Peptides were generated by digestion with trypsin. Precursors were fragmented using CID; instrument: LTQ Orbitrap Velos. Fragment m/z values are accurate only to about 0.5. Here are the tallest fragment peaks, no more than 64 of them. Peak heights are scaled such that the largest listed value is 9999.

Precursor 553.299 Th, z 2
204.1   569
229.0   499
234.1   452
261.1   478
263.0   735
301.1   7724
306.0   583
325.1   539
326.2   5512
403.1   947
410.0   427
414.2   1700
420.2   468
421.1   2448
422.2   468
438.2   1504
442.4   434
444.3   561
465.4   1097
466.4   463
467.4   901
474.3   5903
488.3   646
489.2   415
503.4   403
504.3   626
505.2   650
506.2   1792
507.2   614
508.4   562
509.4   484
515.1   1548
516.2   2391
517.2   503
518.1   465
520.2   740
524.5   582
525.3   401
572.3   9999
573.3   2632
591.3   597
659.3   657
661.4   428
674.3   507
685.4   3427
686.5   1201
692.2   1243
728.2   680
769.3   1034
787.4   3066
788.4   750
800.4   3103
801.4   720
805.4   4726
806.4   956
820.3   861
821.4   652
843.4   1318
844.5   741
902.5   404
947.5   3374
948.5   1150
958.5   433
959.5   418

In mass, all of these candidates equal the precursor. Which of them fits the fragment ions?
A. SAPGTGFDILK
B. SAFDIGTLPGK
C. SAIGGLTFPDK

SAFDIGTLPGK, candidate B.

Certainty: 99%
Interpreted peaks: 572.3 = y6, 301.1 = y3, 474.3 = y9(2+), 805.4 = b8, 685.4 = y7, 947.5 = y9, 800.4 = y8, 787.4 = b8-H2O, 573.3 = y6+i, 421.1 = b4, 516.2 = b5-H2O, 506.2 = a5, 414.2 = y4, 692.2 = b7, 686.5 = y7+i, 948.5 = y9+i, 465.4 = y9-H2O(2+), 806.4 = b8+i, 403.1 = b4-H2O, 788.4 = b8-H2O+i, 801.4 = y8+i, 591.3 = b6, 306.0 = b3, 204.1 = y2, 674.3 = b7-H2O, 517.2 = b5-H2O+i, 422.2 = b4+i, 902.5 = b9